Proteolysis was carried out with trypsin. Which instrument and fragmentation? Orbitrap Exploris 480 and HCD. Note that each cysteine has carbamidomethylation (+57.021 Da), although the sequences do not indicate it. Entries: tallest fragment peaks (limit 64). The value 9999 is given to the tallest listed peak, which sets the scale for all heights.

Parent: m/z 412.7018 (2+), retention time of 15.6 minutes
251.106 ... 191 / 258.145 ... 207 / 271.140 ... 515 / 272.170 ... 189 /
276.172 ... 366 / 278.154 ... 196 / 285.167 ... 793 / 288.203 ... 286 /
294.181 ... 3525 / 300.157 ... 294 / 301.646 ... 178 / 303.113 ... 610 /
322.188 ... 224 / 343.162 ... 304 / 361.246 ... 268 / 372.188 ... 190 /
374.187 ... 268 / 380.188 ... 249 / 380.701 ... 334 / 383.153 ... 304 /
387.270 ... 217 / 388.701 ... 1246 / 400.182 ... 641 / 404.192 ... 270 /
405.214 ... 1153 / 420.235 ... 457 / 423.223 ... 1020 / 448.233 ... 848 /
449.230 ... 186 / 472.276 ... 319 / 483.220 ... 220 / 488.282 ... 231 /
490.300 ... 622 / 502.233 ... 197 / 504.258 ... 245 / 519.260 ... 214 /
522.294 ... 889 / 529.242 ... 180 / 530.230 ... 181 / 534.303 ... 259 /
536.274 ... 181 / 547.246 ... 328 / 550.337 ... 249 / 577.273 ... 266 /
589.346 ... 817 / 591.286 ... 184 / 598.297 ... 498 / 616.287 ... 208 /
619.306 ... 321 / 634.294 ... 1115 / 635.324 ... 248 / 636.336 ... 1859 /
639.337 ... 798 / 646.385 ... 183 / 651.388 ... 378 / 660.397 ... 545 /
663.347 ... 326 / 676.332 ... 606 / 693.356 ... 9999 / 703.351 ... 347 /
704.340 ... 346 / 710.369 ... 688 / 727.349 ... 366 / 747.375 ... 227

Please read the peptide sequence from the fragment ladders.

Neutral mass 823.389 Da (precursor m/z 412.7018, 2+).

y series | from C-terminus | start H2O + H+ (19.018):
y2 294.181: +275.163 = a gap (could be F + K, in either order)
y3 423.223: +129.042 = E
y4 522.294: +99.071 = V
y5 636.336: +114.042 = N
y6 693.356: +57.020 = G
Final y -> MH+: 131.04 = M

From these steps alone: MGNVE(275.163 Da).

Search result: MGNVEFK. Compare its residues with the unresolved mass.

275.163: FK, 275.163 by calculation
The whole peptide comes to 823.390 Da, against 823.389 measured.

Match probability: 0.99
Annotated peaks: 271.14 is int. GNV; 276.17 is y2-H2O+; 294.18 is y2+; 303.11 is b3+; 343.16 is int. NVE; 400.18 is int. GNVE; 404.19 is prec-NH3++; 405.21 is y3-H2O+; 423.22 is y3+; 522.29 is y4+; 619.31 is y5-NH3+; 636.34 is y5+; 676.33 is y6-NH3+; 693.36 is y6+